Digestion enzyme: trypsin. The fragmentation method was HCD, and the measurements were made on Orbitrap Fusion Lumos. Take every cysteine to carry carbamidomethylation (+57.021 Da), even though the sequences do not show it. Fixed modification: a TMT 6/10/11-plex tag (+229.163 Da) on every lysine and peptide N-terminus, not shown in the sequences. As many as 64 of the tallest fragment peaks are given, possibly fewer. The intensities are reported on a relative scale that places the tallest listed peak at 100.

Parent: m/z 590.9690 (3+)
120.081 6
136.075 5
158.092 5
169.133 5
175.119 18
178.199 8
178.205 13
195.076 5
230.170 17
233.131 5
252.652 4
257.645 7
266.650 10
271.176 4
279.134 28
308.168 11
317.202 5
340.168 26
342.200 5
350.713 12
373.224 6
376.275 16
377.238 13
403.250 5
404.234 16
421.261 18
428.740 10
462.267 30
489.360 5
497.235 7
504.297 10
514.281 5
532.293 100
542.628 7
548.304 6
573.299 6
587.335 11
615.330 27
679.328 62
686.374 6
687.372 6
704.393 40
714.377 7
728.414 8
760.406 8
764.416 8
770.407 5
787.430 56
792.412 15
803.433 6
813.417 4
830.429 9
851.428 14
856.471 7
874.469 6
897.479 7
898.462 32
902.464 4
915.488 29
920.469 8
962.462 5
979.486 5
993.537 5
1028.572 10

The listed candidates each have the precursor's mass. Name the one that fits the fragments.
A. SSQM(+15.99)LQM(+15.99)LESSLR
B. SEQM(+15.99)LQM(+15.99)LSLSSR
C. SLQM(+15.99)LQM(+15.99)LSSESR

Candidate A, SSQM(+15.99)LQM(+15.99)LESSLR. Totals of matched b and y ions: 11 for A, 4 for B and 2 for C.

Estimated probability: 99%
Assignments: 158.092: y1-NH3, 175.119: y1, 230.170: whole tag, 271.176: y2-NH3, 317.202: b1, 404.234: b2, 462.267: y4, 504.297: a3, 514.281: b3-H2O, 532.293: b3, 573.299: y5-H2O, 615.330: b4-CH4SO, 679.328: b4, 687.372: y6-NH3, 704.393: y6, 728.414: b5-CH4SO, 764.416: a5, 787.430: y7-CH4SO, 792.412: b5, 851.428: y7, 856.471: b6-CH4SO, 902.464: b6-H2O, 915.488: y8-CH4SO, 920.469: b6, 962.462: y8-NH3, 979.486: y8, 1028.572: y9-CH4SO